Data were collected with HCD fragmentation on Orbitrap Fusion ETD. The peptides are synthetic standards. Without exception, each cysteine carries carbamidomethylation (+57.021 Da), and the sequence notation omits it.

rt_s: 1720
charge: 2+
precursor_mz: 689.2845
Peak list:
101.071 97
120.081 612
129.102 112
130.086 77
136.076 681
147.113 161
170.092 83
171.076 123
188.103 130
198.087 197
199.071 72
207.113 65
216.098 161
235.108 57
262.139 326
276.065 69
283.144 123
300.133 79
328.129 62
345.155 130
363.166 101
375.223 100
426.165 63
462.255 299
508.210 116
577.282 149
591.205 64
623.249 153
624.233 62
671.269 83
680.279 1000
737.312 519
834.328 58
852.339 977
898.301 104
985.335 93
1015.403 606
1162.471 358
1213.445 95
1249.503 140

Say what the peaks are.
y1 at 147.113, y2 at 262.139, y3 at 375.223, y4 at 462.255, y5 at 577.282, y6 at 737.312, y7 at 852.339, y8 at 1015.403, y8 2+ at 508.210, y9 at 1162.471, y10 at 1249.503, b2 at 216.098, b3 at 363.166, y1-H2O at 129.102, y1-NH3 at 130.086, y7-H2O at 834.328, b2-H2O at 198.087, b2-NH3 at 199.071, b3-H2O at 345.155, b5-H2O at 623.249, b5-NH3 at 624.233, b7-H2O at 898.301, b8-H2O at 985.335, b10-H2O at 1213.445, a1 at 101.071, a2 at 188.103, parent-H2O 2+ at 680.279, int(SF-CO) at 207.113, int(SF) at 235.108, int(DC) at 276.065, int(FYD) at 426.165, imm(F) at 120.081, imm(Y) at 136.076

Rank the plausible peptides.
QSFYDCDSLDK
Estimated probability: 0.99
Competing matches: nothing close

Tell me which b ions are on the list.
b2 and b3.